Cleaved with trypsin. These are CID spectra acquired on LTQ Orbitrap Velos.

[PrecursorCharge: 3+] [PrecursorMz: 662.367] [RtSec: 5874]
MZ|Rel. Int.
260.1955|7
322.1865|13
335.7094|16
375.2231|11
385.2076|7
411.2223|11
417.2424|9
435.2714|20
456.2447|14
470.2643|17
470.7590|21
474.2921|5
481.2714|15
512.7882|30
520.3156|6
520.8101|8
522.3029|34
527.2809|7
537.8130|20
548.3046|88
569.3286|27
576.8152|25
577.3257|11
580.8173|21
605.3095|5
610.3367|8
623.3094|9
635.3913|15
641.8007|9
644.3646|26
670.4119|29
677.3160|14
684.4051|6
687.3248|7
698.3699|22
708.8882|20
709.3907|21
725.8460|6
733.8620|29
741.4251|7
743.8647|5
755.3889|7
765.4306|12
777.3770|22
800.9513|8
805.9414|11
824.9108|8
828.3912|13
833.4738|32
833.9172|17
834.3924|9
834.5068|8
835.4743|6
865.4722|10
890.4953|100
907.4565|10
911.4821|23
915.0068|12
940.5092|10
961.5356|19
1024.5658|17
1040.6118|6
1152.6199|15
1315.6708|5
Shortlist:
* GVVEALQ[Deamidated]GGVLAGYPVVDLK	0.99
Modified residues: deamidation on Q7; Calculated monoisotopic mass: 1984.0881 Da; Intensity explained: 49%; Bonds covered: 15 of 19; Observed mass: 1984.079 Da; Order not shown by the fragments: G1-V2, G9-V10, P15-V16, L19-K20
Marked peaks: y_2 (260.20) | y_6++ (335.71) | y_3 (375.22) | b_4 (385.21) | internal PVVD (411.22) | y_7++ (417.24) | b_5 (456.24) | y_4 (474.29) | y_9++ (481.27) | y_10++ (537.81) | b_6 (569.33) | y_18+++ (610.34) | y_13++ (644.36) | y_6 (670.41) | b_7 (698.37) | y_14++ (708.89) | y_14++ 13C (709.39) | b_8 (755.39) | y_15++ (765.43) | y_16++ (800.95) | y_7 (833.47) | y_17++ (865.47) | y_8 (890.50) | b_10 (911.48) | y_18++ (915.01) | y_9 (961.54) | b_11 (1024.57) | b_13 (1152.62)